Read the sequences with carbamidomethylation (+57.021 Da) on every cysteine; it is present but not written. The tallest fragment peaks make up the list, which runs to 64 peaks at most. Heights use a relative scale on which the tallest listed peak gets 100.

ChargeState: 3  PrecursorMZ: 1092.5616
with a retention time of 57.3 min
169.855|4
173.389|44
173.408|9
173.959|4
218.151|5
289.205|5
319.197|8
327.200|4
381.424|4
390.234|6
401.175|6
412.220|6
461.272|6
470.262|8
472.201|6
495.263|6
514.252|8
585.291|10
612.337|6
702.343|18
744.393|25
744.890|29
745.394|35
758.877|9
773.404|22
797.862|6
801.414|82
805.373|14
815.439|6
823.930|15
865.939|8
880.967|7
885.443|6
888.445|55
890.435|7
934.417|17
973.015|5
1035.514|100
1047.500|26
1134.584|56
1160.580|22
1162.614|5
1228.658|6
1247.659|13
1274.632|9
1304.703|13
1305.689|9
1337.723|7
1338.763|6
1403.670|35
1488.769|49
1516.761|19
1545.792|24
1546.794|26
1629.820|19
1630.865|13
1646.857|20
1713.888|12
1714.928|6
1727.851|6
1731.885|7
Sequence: IAAQ(deam)EAGYELLNELLTGPSGLVFSGPDAAATAK
Probability correct: 0.90
PTMs: deamidation on Q4; Precursor mass error: +0.6 ppm; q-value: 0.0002; From protein: Large ribosomal subunit protein uL10 (rplJ, A0A0D8FWM3); Position in protein: 63-95; Protein's organism: Ferrimicrobium acidiphilum
Peak assignments: y2+ at 218.151; y3+ at 319.197; y4+ at 390.234; y5+ at 461.272; y8+ at 744.393; y9+ at 801.414; y10+ at 888.445; y11+ at 1035.514; y12+ at 1134.584; y13+ at 1247.659; y14+ at 1304.703; y16+ at 1488.769; y16++ at 744.890; y17+ at 1545.792; y17++ at 773.404; y18+ at 1646.857; y18++ at 823.930; b5+ at 514.252; b6+ at 585.291; b8+ at 805.373; b9+ at 934.417; b10+ at 1047.500; b11+ at 1160.580; b12+ at 1274.632; b13+ at 1403.670; b14+ at 1516.761; b15+ at 1629.820; y24-H2O++ at 1162.614; b16-NH3+ at 1713.888; int. ELLN at 470.262; y16++ M+1 at 745.394; y17+ M+1 at 1546.794

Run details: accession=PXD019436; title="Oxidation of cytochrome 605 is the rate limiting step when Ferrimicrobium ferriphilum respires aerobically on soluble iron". Source organism: Ferrimicrobium acidiphilum DSM 19497. The digesting enzyme was trypsin. How were the spectra acquired? On Orbitrap Fusion, using HCD.